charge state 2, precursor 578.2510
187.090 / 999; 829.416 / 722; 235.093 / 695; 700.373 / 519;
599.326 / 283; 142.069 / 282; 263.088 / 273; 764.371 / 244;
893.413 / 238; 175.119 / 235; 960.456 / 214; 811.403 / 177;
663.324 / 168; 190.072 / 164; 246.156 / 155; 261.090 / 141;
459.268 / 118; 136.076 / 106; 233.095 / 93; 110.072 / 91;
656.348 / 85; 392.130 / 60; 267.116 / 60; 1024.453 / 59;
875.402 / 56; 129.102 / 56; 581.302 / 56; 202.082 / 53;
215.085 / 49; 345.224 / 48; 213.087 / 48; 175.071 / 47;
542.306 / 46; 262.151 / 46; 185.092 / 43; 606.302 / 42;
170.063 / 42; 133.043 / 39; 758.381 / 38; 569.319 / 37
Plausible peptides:
1) MMETGM(+15.99)NVAR	99%
Modified residues: oxidation on M6; Elemental formula: C44H78N14O16S3; Calculated monoisotopic mass: 1154.4882 Da; Matched intensity: 60%; Measured neutral mass: 1154.487 Da
Identified fragments: y1 (175.119), a2 (235.093), y2 (246.156), b2 (263.088), y3 (345.224), b3 (392.130), y4 (459.268), y5-64 (542.306), y6-64 (599.326), y5 (606.302), y6 (663.324), y7-64 (700.373), y7 (764.371), y8-64 (829.416), y8-18 (875.402), y8 (893.413), y9-64 (960.456), y9 (1024.453)

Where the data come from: Species in the dataset: Spodoptera frugiperda and Trichoplusia ni. The sample: strain: Sf21; material: cells; extract: tryptic peptides, high pH reversed-phase prefractionated; method: MaxQuant Andromeda peak list, HCD FTMS. Proteins were proteolysed with trypsin. The software merged each recognised isotope cluster into one peak at charge 1.